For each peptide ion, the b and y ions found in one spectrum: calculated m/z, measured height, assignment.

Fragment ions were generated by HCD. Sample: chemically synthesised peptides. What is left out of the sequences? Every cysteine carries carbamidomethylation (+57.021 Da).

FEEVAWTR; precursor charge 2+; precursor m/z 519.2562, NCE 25
[175.119,3] [y1],[276.167,11] [y2],[277.118,66] [b2],[316.679,1] [y5++],[381.201,1] [y6++],[406.161,29] [b3]
[445.722,1] [y7++],[462.246,22] [y3],[505.229,8] [b4],[533.283,52] [y4],[576.266,3] [b5],[632.352,37] [y5]
[761.394,100] [y6],[890.437,17] [y7]

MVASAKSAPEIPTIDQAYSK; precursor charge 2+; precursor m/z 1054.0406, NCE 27
[147.113,3] [y1],[231.116,8] [b2],[234.145,11] [y2],[302.153,8] [b3],[389.185,10] [b4],[397.208,15] [y3]
[460.222,16] [b5],[468.245,9] [y4],[588.317,14] [b6],[596.304,21] [y5],[675.349,27] [b7],[711.331,17] [y6]
[746.387,62] [b8],[820.422,2] [b16++],[824.415,20] [y7],[843.439,1] [b9],[855.940,5] [b17++],[859.952,3] [y16++]
[903.468,8] [y17++],[925.463,2] [y8],[937.472,2] [b18++],[938.986,13] [y18++],[972.482,8] [b10],[980.988,2] [b19++]
[988.520,2] [y19++],[1022.515,83] [y9],[1085.566,40] [b11],[1135.599,12] [y10],[1264.642,3] [y11],[1283.666,2] [b13]
[1361.695,100] [y12],[1396.750,4] [b14],[1432.732,23] [y13],[1511.777,10] [b15],[1519.764,41] [y14],[1639.836,1] [b16]
[1647.859,8] [y15],[1710.873,3] [b17],[1718.896,2] [y16],[1873.936,2] [b18]

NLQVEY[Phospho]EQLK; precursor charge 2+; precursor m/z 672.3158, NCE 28
[147.113,20] [y1],[228.134,24] [b2],[260.197,7] [y2],[356.193,47] [b3],[445.189,9] [y6++],[455.261,5] [b4]
[615.294,10] [y9++],[760.328,22] [y5],[889.370,61] [y6],[988.439,100] [y7],[1116.497,8] [y8]

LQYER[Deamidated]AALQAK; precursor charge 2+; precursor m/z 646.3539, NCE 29
[147.113,11] [y1],[218.150,11] [y2],[242.150,100] [b2],[346.208,12] [y3],[405.213,12] [b3],[459.293,14] [y4]
[525.783,8] [y9++],[530.330,22] [y5],[534.256,4] [b4],[589.812,3] [y10++],[601.367,47] [y6],[758.452,14] [y7]
[833.415,4] [b7],[887.495,20] [y8],[1050.558,77] [y9]

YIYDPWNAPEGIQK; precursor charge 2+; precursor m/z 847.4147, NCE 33
[147.113,8] [y1],[275.171,15] [y2],[277.155,68] [b2],[388.255,4] [y3],[440.218,2] [b3],[445.277,21] [y4]
[521.769,2] [y9++],[555.245,9] [b4],[570.296,28] [y10++],[574.320,3] [y5],[627.809,2] [y11++],[652.298,2] [b5]
[671.372,100] [y6],[742.409,38] [y7],[856.452,39] [y8],[952.420,1] [b7],[1023.457,2] [b8],[1042.532,13] [y9]
[1139.584,68] [y10],[1254.611,12] [y11],[1417.675,11] [y12],[1419.658,4] [b12]

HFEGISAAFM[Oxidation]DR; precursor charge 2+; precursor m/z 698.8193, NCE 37
[175.119,52] [y1],[285.135,100] [b2],[290.146,9] [y2],[414.177,8] [b3],[471.199,9] [b4],[584.283,6] [b5]
[655.287,3] [y5],[671.315,2] [b6],[726.324,3] [y6],[742.352,2] [b7],[813.356,12] [y7],[926.440,2] [y8]
[983.461,6] [y9],[1112.504,8] [y10],[1259.573,4] [y11]

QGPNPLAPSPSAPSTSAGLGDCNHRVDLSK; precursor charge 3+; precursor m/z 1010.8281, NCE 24
[397.183,6] [b4],[564.783,4] [y9++],[607.320,4] [b6],[678.357,18] [b7],[957.460,2] [y18++],[1085.021,8] [y21++]
[1128.558,4] [y9],[1177.064,100] [y23++],[1212.582,22] [y24++],[1317.651,12] [y26++]

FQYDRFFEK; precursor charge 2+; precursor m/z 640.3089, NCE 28
[147.113,22] [y1],[276.134,32] [b2],[423.224,5] [y3],[439.198,1] [b3],[502.745,6] [y7++],[554.225,3] [b4]
[566.775,23] [y8++],[570.292,3] [y4],[710.326,5] [b5],[726.393,13] [y5],[841.420,12] [y6],[857.394,8] [b6]
[1004.484,100] [y7],[1132.542,7] [y8],[1133.505,43] [b8]